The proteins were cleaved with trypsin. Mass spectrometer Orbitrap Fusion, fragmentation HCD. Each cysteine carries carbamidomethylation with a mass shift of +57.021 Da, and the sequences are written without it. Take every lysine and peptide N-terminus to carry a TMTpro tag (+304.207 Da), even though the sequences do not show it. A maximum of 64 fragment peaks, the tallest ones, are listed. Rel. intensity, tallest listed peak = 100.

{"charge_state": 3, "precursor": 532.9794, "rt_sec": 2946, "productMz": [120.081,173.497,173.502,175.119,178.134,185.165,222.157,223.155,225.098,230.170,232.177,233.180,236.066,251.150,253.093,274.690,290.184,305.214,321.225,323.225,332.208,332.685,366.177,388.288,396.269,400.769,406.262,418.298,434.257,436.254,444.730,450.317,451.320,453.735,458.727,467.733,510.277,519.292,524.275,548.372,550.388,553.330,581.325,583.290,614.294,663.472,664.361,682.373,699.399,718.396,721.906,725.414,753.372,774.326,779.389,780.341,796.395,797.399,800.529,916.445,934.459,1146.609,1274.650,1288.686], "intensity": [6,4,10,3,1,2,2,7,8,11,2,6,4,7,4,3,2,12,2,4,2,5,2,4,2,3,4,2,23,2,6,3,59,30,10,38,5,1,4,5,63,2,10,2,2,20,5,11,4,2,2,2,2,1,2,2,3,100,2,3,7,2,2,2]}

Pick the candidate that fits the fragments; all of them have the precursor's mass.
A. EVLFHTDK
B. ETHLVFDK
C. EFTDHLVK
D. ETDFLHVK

C
How many b and y ions does each candidate match? 3 for A, 3 for B, 13 for C and 8 for D.

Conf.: confident, 99%
Interpreted peaks: 451.320 = y1, 550.388 = y2, 663.472 = y3, 800.529 = y4, 400.769 = y4²⁺, 434.257 = b1, 581.325 = b2, 682.373 = b3, 797.399 = b4, 934.459 = b5, 467.733 = b5²⁺, 524.275 = b6²⁺, 1146.609 = b7, 664.361 = b3-H2O, 779.389 = b4-H2O, 916.445 = b5-H2O, 458.727 = b5-H2O²⁺, 406.262 = a1, 553.330 = a2, 223.155 = HL-CO internal, 225.098 = DH-CO internal, 251.150 = HL internal, 253.093 = DH internal, 366.177 = DHL internal, 120.081 = F immonium, 305.214 = cleaved tag